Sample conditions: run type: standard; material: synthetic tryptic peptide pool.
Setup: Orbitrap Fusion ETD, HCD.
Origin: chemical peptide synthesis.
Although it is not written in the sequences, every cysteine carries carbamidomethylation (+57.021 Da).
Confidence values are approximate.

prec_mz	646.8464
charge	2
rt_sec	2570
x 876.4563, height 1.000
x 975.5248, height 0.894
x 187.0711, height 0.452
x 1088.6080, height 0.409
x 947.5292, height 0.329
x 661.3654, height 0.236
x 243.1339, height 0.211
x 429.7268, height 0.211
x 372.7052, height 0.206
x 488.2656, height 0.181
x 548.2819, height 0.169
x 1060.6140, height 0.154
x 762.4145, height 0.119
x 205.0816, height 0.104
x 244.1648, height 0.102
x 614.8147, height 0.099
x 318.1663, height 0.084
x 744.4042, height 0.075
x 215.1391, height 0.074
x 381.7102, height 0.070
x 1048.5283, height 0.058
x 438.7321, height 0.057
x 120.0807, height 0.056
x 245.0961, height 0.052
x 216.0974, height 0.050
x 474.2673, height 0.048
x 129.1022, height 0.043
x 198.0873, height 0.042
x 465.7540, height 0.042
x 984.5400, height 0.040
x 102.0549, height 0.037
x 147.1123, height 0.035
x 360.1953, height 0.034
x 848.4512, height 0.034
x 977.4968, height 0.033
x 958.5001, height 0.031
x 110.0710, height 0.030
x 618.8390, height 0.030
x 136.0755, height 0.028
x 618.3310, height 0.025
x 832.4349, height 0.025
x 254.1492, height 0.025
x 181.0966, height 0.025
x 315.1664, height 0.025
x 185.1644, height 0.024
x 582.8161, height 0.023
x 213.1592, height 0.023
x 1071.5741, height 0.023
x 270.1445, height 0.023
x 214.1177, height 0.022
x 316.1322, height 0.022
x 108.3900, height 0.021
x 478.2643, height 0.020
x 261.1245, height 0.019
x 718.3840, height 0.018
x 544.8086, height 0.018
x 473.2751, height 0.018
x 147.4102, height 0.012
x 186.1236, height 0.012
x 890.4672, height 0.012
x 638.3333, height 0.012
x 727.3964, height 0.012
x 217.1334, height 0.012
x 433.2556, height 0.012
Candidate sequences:
1. RIYDITNVLEG | 99%
PTMs: none
Elemental formula: C57H93N15O19
Calculated mass: 1291.6772 Da
Explained intensity: 84%
Bond coverage: 7 of 10
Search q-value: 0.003
Termini: one end was not made by the enzyme
Interpreted peaks: 102.0549 immonium E, 136.0755 immonium Y, 185.1644 int VL-CO, 186.1236 int NV-CO, 187.0711 y2-H2O, 198.0873 int TN-H2O, 205.0816 y2, 213.1592 int VL, 214.1177 int NV, 215.1391 int IT, 216.0974 int TN, 243.1339 int LE, 315.1664 int TNV, 318.1663 y3, 372.7052 b6-H2O(2+), 381.7102 b6(2+), 429.7268 b7-H2O(2+), 433.2556 b3, 438.7321 b7(2+), 488.2656 b8(2+), 544.8086 b9(2+), 548.2819 b4, 638.3333 parent-NH3(2+), 661.3654 b5, 727.3964 y7-H2O, 744.4042 b6-H2O, 762.4145 b6, 848.4512 a7, 876.4563 b7, 947.5292 a8, 958.5001 b8-NH3, 975.5248 b8, 1060.6140 a9, 1071.5741 b9-NH3, 1088.6080 b9